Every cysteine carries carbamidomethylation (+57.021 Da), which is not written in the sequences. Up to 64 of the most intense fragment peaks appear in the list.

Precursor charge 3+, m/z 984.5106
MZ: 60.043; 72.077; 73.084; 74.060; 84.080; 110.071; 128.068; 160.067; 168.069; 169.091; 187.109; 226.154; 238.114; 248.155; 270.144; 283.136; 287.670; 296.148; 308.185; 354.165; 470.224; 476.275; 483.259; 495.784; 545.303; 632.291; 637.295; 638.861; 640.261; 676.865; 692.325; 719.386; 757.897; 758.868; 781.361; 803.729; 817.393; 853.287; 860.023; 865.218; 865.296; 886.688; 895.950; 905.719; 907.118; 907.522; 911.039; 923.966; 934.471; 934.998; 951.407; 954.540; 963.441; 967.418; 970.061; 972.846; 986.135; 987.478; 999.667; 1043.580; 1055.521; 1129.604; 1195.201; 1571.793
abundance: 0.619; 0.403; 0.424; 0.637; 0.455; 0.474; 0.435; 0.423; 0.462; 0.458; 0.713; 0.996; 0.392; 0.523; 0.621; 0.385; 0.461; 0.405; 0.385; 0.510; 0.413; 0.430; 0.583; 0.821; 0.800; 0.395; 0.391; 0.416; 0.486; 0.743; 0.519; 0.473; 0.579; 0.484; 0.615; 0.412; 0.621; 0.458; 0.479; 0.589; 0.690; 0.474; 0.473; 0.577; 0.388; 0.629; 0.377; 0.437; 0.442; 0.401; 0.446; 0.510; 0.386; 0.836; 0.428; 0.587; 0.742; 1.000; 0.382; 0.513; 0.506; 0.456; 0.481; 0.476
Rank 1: VSPKPAVVETVTTAGPQQVQVLMDEVTK
ID confidence: 90%
Modifications: none | Molecular formula: C129H219N33O43S | Intensity explained: 17% | Source protein: Methionine--tRNA ligase, cytoplasmic (MARS1, A0A8D1RRY4) | Location: 882-909 | Observed mass: 2950.510 Da | Residues whose order the peaks leave open: V1-S2, P3-E9, T10-A14, P16-M23, E25-T27
Identified fragments: 60.043: imm(S); 74.060: y1^2; 84.080: imm(K-NH3); 187.109: b2; 296.148: y5^2; 476.275: y4; 495.784: b10-H2O^2; 757.897: y13^2; 907.522: b9; 1571.793: y14

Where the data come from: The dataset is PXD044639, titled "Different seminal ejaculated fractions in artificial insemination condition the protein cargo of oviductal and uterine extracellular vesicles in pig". The sample was taken from Sus scrofa domesticus. Oviductal flushing EVs isolated by serial ultracentrifugation; in-solution trypsin digestion with ProteaseMax, DTT/IAA; AdvanceBio Peptide Mapping C18 column, 0–40% acetonitrile gradient; Agilent 6550 Q-TOF, positive ESI, auto MS/MS. Sample details: strain: Large White x Landrace crossbred sows; time: day 6 after onset of estrus or insemination; method: Agilent 6550 Q-TOF, reversed-phase C18, positive ESI, auto MS/MS. Digestion protease: trypsin. Acquired with CID fragmentation.